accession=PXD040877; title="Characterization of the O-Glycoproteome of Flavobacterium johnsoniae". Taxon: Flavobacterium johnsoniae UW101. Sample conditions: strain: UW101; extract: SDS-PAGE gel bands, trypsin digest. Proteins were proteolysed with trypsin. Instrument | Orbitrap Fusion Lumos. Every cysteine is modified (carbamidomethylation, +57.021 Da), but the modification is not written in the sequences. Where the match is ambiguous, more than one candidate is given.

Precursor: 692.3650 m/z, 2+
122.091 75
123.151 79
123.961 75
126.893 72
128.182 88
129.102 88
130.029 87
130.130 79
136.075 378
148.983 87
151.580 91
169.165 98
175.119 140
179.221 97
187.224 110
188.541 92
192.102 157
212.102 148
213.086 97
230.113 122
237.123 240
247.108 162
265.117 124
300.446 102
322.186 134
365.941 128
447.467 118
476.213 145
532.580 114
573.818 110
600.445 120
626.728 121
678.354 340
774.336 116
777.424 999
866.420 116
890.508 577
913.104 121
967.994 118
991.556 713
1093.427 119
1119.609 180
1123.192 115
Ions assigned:
136.075 imm Y
175.119 y1
212.102 int(TQ-18)
230.113 int(TQ)
237.123 a2
247.108 b2-18
265.117 b2
322.186 y2
476.213 b4-18
678.354 y5
777.424 y6
890.508 y7
991.556 y8
1119.609 y9
Top candidate: YTQTIVENLFR
P(correct): 99%
PTMs: none
Molecular formula: C63H98N16O19
Precursor error: -2.9 ppm
Matched intensity: 60%
Bonds covered: 7 of 10
From protein: Hypothetical lipoprotein (Fjoh_1066, A5FL25)